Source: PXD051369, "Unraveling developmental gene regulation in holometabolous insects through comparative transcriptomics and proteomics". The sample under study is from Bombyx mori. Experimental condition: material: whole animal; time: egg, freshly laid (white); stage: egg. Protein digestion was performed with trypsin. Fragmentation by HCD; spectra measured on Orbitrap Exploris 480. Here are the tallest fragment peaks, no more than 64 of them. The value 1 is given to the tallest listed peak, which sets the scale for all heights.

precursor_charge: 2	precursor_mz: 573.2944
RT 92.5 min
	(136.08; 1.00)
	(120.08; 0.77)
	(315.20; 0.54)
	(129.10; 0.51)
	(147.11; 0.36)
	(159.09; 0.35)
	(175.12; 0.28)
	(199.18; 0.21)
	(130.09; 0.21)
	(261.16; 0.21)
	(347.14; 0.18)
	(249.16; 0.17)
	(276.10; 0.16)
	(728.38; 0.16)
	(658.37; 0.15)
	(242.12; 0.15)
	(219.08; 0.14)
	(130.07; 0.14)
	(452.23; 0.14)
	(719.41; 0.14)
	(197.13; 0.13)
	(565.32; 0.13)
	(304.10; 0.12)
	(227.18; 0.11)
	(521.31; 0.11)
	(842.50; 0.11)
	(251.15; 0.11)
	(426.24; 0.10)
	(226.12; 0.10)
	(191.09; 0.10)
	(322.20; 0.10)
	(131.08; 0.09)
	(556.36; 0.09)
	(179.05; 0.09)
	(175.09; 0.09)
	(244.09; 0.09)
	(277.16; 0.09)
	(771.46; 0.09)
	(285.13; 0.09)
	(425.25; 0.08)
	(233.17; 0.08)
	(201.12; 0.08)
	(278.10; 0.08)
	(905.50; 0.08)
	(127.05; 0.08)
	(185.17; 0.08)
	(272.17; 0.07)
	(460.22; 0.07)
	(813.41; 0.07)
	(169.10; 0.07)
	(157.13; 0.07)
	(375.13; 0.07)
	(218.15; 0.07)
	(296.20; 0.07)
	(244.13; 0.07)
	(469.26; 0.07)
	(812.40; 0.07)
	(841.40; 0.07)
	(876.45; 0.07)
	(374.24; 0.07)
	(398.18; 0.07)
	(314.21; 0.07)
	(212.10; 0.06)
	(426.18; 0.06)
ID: GDMALHFLNK 0.99
Modifications: none
Formula: C51H80N14O14S
Monoisotopic mass: 1144.5699 Da
Precursor error: +3.8 ppm
Bonds covered: 7 of 9
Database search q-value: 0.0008
Protein match: T-complex protein 1 subunit theta (791084, A1YM11)
Observed mass: 1144.574 Da
Peak assignments: 120.08: imm(F), 129.10: y1-H2O, 130.09: y1-NH3, 147.11: y1, 244.13: y2-NH3, 261.16: y2, 276.10: a3, 304.10: b3, 347.14: a4, 374.24: y3, 375.13: b4, 469.26: internal ALHF, 521.31: y4, 658.37: y5, 771.46: y6, 842.50: y7